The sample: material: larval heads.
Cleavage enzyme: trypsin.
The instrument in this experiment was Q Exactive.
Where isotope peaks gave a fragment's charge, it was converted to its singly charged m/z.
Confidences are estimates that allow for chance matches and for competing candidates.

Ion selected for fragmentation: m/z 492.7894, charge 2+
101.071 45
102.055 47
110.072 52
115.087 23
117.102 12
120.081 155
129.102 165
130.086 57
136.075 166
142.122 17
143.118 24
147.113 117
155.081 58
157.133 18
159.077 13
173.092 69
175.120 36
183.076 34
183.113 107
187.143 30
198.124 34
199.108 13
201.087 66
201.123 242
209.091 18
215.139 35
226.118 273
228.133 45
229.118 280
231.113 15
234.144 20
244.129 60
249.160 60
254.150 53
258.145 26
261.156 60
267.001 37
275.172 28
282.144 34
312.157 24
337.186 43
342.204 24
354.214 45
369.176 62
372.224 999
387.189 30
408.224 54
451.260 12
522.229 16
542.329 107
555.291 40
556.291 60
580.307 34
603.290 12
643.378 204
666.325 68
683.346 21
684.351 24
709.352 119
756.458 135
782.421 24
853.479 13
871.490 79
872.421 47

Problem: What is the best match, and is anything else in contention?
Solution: IDLTGIPQK
Conf.: 0.99

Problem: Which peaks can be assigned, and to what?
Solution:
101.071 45 Q immonium
102.055 47 ?
110.072 52 ?
115.087 23 ?
117.102 12 ?
120.081 155 ?
129.102 165 y1-H2O+
130.086 57 y1-NH3+
136.075 166 ?
142.122 17 ?
143.118 24 ?
147.113 117 y1+
155.081 58 ?
157.133 18 ?
159.077 13 int. TG
173.092 69 ?
175.120 36 ?
183.076 34 ?
183.113 107 ?
187.143 30 int. LT-CO
198.124 34 int. PQ-CO
199.108 13 ?
201.087 66 ?
201.123 242 a2+
209.091 18 ?
215.139 35 int. LT
226.118 273 int. PQ
228.133 45 ?
229.118 280 b2+
231.113 15 ?
234.144 20 ?
244.129 60 ?
249.160 60 ?
254.150 53 ?
258.145 26 y2-NH3+
261.156 60 ?
267.001 37 ?
275.172 28 y2+
282.144 34 ?
312.157 24 ?
337.186 43 ?
342.204 24 b3+
354.214 45 y3-H2O+
369.176 62 ?
372.224 999 y3+
387.189 30 int. DLTG
408.224 54 ?
451.260 12 ?
522.229 16 ?
542.329 107 y5+
555.291 40 ?
556.291 60 ?
580.307 34 ?
603.290 12 ?
643.378 204 y6+
666.325 68 ?
683.346 21 ?
684.351 24 ?
709.352 119 ?
756.458 135 y7+
782.421 24 ?
853.479 13 y8-H2O+
871.490 79 y8+
872.421 47 ?

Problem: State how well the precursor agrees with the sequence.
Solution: With a calculated m/z of 492.7898, the error comes to -0.9 ppm.

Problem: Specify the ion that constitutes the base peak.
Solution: The peak at m/z 372.224 comes from y3+, that is, the last 3 residues (PQK), charge 1+.

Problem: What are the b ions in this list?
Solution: b2 and b3.

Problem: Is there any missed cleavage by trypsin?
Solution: No missed cleavages.